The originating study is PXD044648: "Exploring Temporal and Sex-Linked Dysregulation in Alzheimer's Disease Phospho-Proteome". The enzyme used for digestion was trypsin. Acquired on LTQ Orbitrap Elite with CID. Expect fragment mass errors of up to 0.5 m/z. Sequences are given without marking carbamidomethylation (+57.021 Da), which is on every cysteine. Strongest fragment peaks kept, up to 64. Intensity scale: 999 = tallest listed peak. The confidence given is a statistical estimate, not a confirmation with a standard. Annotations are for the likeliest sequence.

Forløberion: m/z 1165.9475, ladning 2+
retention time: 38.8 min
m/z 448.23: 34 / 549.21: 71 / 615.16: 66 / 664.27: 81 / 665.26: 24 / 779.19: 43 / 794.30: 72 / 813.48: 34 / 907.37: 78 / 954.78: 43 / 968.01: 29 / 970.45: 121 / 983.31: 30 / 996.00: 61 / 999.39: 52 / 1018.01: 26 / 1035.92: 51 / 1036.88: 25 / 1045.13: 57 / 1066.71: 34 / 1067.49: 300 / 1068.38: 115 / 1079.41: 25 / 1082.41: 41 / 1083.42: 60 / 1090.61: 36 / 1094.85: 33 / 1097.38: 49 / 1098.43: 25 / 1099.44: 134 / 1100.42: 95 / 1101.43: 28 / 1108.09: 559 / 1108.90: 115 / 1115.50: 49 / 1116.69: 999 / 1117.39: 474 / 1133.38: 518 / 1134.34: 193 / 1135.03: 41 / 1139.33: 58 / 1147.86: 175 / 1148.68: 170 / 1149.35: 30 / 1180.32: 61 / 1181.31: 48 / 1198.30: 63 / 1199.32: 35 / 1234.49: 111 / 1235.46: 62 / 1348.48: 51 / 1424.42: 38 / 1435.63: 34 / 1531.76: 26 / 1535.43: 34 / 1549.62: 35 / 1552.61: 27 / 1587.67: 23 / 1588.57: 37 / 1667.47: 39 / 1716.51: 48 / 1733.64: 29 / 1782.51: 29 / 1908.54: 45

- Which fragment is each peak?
  - 448.23: y4
- 549.21: y5 +T
- 664.27: y6 +D
- 779.19: y7 +D
- 907.37: y8 +Q
- 1133.38: y10 +PE
- 1234.49: y11 +T
- 1348.48: y12 +N
- 1435.63: y13 +S
- 1549.62: y15 +GG
- 1716.51: y16 +S(ph)
- 615.16: b5
- 983.31: b9
- 1097.38: b10 +N
- 1198.30: b11 +T
- 1424.42: b13 +PE
- 1552.61: b14 +Q
- 1667.47: b15 +D
- 1782.51: b16 +D
- 1115.50: y10-H2O
- 1733.64: y17-H3PO4
- 996.00: y19-H3PO4 2+
- 999.39: b10-H3PO4
- 1079.41: b10-H2O
- 1180.32: b11-H2O
- 1535.43: b14-NH3
- 1116.69: p-H3PO4 2+
- 665.26: y6 isotope
- 1098.43: b10 isotope
- 1134.34: y10 isotope
- 1199.32: b11 isotope
- 1235.46: y11 isotope

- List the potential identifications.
  * LEEQDS(ph)GGSNTPEQDDTSEGR	0.95